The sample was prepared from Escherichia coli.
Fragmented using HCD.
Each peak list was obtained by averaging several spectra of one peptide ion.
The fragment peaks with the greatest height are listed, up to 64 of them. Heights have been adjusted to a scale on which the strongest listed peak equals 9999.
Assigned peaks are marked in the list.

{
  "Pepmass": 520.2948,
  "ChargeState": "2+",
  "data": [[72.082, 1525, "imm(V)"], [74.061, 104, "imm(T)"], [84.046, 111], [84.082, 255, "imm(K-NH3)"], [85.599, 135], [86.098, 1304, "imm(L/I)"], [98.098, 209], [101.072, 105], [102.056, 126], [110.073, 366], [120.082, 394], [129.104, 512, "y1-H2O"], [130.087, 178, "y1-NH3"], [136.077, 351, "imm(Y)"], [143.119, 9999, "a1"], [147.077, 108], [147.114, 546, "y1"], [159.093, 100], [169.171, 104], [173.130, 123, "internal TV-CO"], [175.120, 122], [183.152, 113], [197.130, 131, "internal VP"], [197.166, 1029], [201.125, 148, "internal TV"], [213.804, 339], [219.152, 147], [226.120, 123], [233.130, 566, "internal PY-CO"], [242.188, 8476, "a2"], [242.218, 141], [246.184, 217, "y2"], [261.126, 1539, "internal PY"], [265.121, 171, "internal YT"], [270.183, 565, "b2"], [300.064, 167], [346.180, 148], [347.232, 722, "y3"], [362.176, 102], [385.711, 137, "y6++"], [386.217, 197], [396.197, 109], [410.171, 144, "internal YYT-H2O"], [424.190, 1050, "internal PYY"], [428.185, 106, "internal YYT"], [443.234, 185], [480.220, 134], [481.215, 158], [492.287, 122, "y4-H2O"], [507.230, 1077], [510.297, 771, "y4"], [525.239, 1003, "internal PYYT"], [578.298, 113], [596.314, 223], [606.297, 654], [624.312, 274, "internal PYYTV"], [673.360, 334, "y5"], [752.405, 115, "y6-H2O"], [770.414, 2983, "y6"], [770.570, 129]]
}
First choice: (+57.02)-LVPYYTVK
Est. probability: 0.99
Competing matches: none in contention
Chemical formula: C51H78N10O13; Calculated monoisotopic mass: 1038.5750 Da; Explained intensity: 83%; Cleavages seen: 6 of 7; Taxon: Escherichia coli